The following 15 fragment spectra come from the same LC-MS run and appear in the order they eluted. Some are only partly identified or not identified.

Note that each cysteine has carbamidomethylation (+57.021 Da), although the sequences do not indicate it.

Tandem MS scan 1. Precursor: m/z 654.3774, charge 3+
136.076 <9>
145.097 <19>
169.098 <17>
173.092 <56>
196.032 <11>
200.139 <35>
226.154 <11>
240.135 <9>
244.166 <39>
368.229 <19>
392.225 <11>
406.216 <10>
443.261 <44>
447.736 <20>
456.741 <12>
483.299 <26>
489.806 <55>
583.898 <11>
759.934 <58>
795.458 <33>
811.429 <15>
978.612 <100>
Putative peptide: TAAKAPAAETAPAAKKPAAPK
Assignment confidence: 90%
Elemental formula: C87H149N25O26
Backbone bonds with an ion: 8 of 20
Stretches of unproven order: T1-A2, A3-K4, P6-E9, P12-K16, P17-A19, P20-K21
Fragment assignments: [(244.166, "y2"), (483.299, "y5"), (978.612, "y10"), (489.806, "y10++"), (759.934, "y16++"), (795.458, "y17++"), (173.092, "b2"), (443.261, "b5"), (811.429, "b9"), (406.216, "b9++"), (456.741, "b10++"), (226.154, "y2-H2O"), (368.229, "y4-H2O"), (447.736, "b10-H2O++"), (145.097, "a2"), (169.098, "internal AP"), (200.139, "internal AK"), (240.135, "internal APA")]

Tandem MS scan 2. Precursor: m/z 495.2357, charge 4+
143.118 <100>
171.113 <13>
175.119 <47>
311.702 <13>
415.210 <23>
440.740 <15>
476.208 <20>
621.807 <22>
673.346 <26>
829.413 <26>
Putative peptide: AVADDTVSM(+15.99)KDPQKDADR
Assignment confidence: 60%
Other contenders: something else (40%)
Fragment assignments: [(175.119, "y1"), (476.208, "y4"), (829.413, "y7"), (415.210, "y7++"), (171.113, "b2"), (143.118, "a2")]

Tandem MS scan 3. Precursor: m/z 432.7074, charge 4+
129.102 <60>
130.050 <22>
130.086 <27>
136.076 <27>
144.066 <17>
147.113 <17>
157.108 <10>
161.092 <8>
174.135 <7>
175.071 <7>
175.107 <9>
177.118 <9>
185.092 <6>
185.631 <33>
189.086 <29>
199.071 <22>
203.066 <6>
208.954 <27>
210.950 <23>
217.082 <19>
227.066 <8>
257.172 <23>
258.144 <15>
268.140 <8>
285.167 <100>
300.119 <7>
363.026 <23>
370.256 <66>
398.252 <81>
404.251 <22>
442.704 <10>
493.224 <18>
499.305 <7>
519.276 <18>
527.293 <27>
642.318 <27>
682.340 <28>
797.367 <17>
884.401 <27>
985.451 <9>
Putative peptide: RQIEDTTSDYDKEK
Assignment confidence: 99%
Elemental formula: C71H114N20O30
Backbone bonds with an ion: 11 of 13
Stretches of unproven order: R1-Q2, K12-E13
Fragment assignments: [(147.113, "y1"), (404.251, "y3"), (519.276, "y4"), (682.340, "y5"), (797.367, "y6"), (884.401, "y7"), (442.704, "y7++"), (985.451, "y8"), (493.224, "y8++"), (285.167, "b2"), (398.252, "b3"), (527.293, "b4"), (642.318, "b5"), (129.102, "y1-H2O"), (130.086, "y1-NH3"), (258.144, "y2-H2O"), (268.140, "b2-NH3"), (257.172, "a2"), (370.256, "a3"), (161.092, "internal TS-CO"), (175.071, "internal SD-CO"), (189.086, "internal TS"), (199.071, "internal DT-H2O"), (203.066, "internal SD"), (217.082, "internal DT"), (136.076, "immonium Y")]

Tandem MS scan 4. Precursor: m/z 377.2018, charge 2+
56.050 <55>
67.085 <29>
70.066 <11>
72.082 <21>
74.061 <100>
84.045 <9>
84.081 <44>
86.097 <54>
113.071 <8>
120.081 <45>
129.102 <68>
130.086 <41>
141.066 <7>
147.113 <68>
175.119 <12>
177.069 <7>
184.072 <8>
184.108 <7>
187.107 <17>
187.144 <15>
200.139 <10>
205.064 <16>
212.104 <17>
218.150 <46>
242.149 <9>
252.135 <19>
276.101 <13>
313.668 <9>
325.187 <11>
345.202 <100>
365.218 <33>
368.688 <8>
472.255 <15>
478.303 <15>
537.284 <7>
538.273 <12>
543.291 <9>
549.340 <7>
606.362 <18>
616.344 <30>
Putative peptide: M(+15.99)GALFAK
Assignment confidence: 99%
Elemental formula: C34H56N8O9S
Backbone bonds with an ion: 6 of 6
Stretches of unproven order: none
Fragment assignments: [(147.113, "y1"), (218.150, "y2"), (365.218, "y3"), (478.303, "y4"), (549.340, "y5"), (606.362, "y6"), (205.064, "b2"), (276.101, "b3"), (129.102, "y1-H2O"), (130.086, "y1-NH3"), (200.139, "y2-H2O"), (141.066, "b2-CH4SO"), (212.104, "b3-CH4SO"), (325.187, "b4-CH4SO"), (472.255, "b5-CH4SO"), (543.291, "b6-CH4SO"), (177.069, "a2"), (345.202, "precursor-CH4SO++"), (368.688, "precursor-NH3++"), (242.149, "internal GAL"), (84.081, "immonium K-NH3"), (86.097, "immonium L/I"), (120.081, "immonium F")]

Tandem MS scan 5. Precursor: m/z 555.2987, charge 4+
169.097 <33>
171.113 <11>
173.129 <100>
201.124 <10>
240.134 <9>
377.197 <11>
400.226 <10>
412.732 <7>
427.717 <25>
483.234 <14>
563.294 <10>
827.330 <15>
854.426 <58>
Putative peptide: TVPAAGGVGKDVIAQPGHYGAPR
Assignment confidence: 60%
Other contenders: something else (40%)
Fragment assignments: [(400.226, "y4"), (563.294, "y5"), (854.426, "y8"), (427.717, "y8++"), (201.124, "b2"), (483.234, "y9-NH3++"), (173.129, "a2"), (169.097, "internal PA"), (240.134, "internal PAA")]

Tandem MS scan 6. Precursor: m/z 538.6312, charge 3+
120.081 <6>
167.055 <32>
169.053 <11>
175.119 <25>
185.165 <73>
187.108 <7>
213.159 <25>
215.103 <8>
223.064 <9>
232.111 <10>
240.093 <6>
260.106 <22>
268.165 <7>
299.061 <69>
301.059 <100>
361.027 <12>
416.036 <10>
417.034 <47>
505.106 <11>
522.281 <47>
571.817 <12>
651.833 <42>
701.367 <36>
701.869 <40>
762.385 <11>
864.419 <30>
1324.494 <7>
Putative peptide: VIVCVPSGATAVERR
Assignment confidence: 90%
Elemental formula: C68H120N22O21S
Backbone bonds with an ion: 5 of 14
Stretches of unproven order: V1-I2, P6-R14
Fragment assignments: [(175.119, "y1"), (522.281, "y10++"), (571.817, "y11++"), (651.833, "y12++"), (701.367, "y13++"), (213.159, "b2"), (185.165, "a2"), (701.869, "y13++ isotope")]

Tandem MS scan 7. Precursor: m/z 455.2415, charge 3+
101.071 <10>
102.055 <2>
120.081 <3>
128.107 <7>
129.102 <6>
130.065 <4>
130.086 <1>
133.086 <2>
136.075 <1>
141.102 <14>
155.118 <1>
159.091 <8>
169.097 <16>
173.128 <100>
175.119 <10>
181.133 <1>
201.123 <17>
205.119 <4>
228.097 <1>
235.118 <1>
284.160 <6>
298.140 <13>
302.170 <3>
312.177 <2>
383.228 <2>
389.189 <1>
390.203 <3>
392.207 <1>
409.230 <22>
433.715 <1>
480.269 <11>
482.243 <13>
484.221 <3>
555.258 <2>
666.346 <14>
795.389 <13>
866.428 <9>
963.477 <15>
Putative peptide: TVTVPAEWAPHR
Assignment confidence: 99%
Elemental formula: C62H94N18O17
Backbone bonds with an ion: 10 of 11
Stretches of unproven order: T1-V2
Fragment assignments: [(175.119, "y1"), (312.177, "y2"), (409.230, "y3"), (205.119, "y3++"), (480.269, "y4"), (666.346, "y5"), (795.389, "y6"), (866.428, "y7"), (433.715, "y7++"), (963.477, "y8"), (482.243, "y8++"), (201.123, "b2"), (302.170, "b3"), (392.207, "y3-NH3"), (389.189, "y6-H2O++"), (284.160, "b3-H2O"), (383.228, "b4-H2O"), (173.128, "a2"), (141.102, "internal PA-CO"), (169.097, "internal PA"), (235.118, "internal PH"), (298.140, "internal PAE"), (484.221, "internal PAEW"), (555.258, "internal PAEWA"), (102.055, "immonium E"), (159.091, "immonium W")]

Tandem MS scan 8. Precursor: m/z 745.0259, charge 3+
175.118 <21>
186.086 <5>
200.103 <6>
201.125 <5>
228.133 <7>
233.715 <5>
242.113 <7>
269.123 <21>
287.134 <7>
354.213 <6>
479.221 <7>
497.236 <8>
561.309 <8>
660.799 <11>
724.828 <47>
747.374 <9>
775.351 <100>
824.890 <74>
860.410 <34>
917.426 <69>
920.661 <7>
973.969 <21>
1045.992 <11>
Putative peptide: AAGSLNAVTGAMGGAAADADETRR
Assignment confidence: 99%
Elemental formula: C88H149N31O35S
Backbone bonds with an ion: 12 of 23
Stretches of unproven order: G10-A11, M12-D18, A19-D20, E21-R23
Fragment assignments: [(175.118, "y1"), (561.309, "y4"), (747.374, "y6"), (660.799, "y13++"), (724.828, "y15++"), (775.351, "y16++"), (824.890, "y17++"), (860.410, "y18++"), (917.426, "y19++"), (973.969, "y20++"), (1045.992, "y22++"), (200.103, "b3"), (287.134, "b4"), (269.123, "b4-H2O"), (497.236, "b6-NH3"), (186.086, "internal NA"), (201.125, "internal SL"), (228.133, "internal LN")]

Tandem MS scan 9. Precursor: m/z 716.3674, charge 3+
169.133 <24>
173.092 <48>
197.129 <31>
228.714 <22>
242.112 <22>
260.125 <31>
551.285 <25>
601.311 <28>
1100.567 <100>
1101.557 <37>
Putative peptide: TASEPVYVVTPEEAAAAEKGK
Assignment confidence: 60%
Other contenders: something else (40%)
Fragment assignments: [(1100.567, "y11"), (601.311, "y12++"), (173.092, "b2"), (260.125, "b3"), (242.112, "b3-H2O"), (169.133, "internal PV-CO"), (197.129, "internal PV")]

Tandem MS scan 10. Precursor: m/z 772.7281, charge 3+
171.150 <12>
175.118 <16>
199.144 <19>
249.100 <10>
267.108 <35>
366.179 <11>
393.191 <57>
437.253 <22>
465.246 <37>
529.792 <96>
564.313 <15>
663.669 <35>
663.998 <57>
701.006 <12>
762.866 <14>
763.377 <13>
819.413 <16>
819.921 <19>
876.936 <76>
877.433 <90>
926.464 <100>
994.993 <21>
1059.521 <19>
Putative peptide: VVEHVDITSYDARPIIDSMR
Assignment confidence: 90%
Elemental formula: C100H162N28O33S
Backbone bonds with an ion: 8 of 19
Stretches of unproven order: I7-D11, A12-D17, S18-M19
Fragment assignments: [(175.118, "y1"), (393.191, "y3"), (529.792, "y9++"), (819.413, "y14++"), (876.936, "y15++"), (926.464, "y16++"), (994.993, "y17++"), (663.669, "y17+++"), (1059.521, "y18++"), (199.144, "b2"), (465.246, "b4"), (564.313, "b5"), (171.150, "a2"), (437.253, "a4"), (249.100, "internal EH-H2O"), (267.108, "internal EH"), (366.179, "internal VEH"), (663.998, "y17+++ isotope"), (819.921, "y14++ isotope"), (877.433, "y15++ isotope")]

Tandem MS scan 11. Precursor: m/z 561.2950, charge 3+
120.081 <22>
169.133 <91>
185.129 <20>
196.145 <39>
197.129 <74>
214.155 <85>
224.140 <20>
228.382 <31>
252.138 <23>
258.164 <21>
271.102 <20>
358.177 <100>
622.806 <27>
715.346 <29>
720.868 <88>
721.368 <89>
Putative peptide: QLPVLAMVDPDDRGR
Assignment confidence: 90%
Elemental formula: C71H120N22O23S
Backbone bonds with an ion: 4 of 14
Stretches of unproven order: Q1-L2, P3-V4, L5-D9, P10-D11, D12-R15
Fragment assignments: [(252.138, "y4++"), (715.346, "y6"), (358.177, "y6++"), (622.806, "y11++"), (720.868, "y13++"), (224.140, "b2-H2O"), (214.155, "a2"), (169.133, "internal PV-CO"), (185.129, "internal LA"), (197.129, "internal PV"), (721.368, "y13++ isotope")]

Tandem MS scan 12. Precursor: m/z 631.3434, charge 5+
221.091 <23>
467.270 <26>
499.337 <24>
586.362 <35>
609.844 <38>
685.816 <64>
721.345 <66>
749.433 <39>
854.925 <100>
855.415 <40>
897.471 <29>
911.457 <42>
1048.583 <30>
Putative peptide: GYVPADRNRPEDAPIGLIAVDALYSPVKR
Assignment confidence: 90%
Elemental formula: C141H226N40O42
Backbone bonds with an ion: 11 of 28
Stretches of unproven order: G1-Y2, V3-D12, P14-G16, A19-V20, A22-L23, P26-R29
Fragment assignments: [(499.337, "y4"), (586.362, "y5"), (749.433, "y6"), (467.270, "y8++"), (1048.583, "y9"), (609.844, "y11++"), (221.091, "b2"), (685.816, "b12++"), (721.345, "b13++"), (854.925, "b16++"), (911.457, "b17++"), (855.415, "b8-H2O")]

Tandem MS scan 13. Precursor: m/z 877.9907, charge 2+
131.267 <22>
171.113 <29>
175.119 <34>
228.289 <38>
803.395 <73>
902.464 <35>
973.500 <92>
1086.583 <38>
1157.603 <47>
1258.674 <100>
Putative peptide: GIVNLTALAVNQAVSER
Assignment confidence: 90%
Elemental formula: C75H131N23O25
Backbone bonds with an ion: 7 of 16
Stretches of unproven order: G1-I2, V3-L5, T6-A7, N11-E16
Fragment assignments: [(175.119, "y1"), (803.395, "y7"), (902.464, "y8"), (973.500, "y9"), (1086.583, "y10"), (1258.674, "y12"), (171.113, "b2")]

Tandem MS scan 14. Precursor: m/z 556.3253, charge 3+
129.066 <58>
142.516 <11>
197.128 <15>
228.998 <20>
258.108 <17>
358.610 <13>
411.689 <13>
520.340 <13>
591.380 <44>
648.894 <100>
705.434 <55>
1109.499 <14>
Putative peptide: GAELDAAALIAAGVIRR
Assignment confidence: 90%
Elemental formula: C72H127N23O22
Backbone bonds with an ion: 5 of 16
Stretches of unproven order: G1-A2, A8-R17
Fragment assignments: [(520.340, "y10++"), (591.380, "y12++"), (648.894, "y13++"), (705.434, "y14++"), (129.066, "b2"), (258.108, "b3")]

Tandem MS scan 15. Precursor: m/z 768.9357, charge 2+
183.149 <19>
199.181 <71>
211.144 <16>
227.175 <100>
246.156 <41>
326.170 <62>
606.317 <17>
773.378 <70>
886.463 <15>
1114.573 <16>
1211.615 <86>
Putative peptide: LIVPLDLPTVDDAR
Assignment confidence: 90%
Elemental formula: C69H117N17O22
Backbone bonds with an ion: 6 of 13
Stretches of unproven order: L5-D6, P8-D12, A13-R14
Fragment assignments: [(246.156, "y2"), (773.378, "y7"), (886.463, "y8"), (1114.573, "y10"), (1211.615, "y11"), (606.317, "y11++"), (227.175, "b2"), (199.181, "a2"), (183.149, "internal PL-CO"), (211.144, "internal PL"), (326.170, "internal PLD")]

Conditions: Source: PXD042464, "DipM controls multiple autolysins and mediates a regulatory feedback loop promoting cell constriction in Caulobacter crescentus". The sample was prepared from Caulobacter vibrioides. Experimental condition: strain: NA1000 derivative; material: cells; extract: anti-FLAG co-immunoprecipitation after formaldehyde crosslinking. Proteins were proteolysed with trypsin. Instrument: Q Exactive Plus, HCD.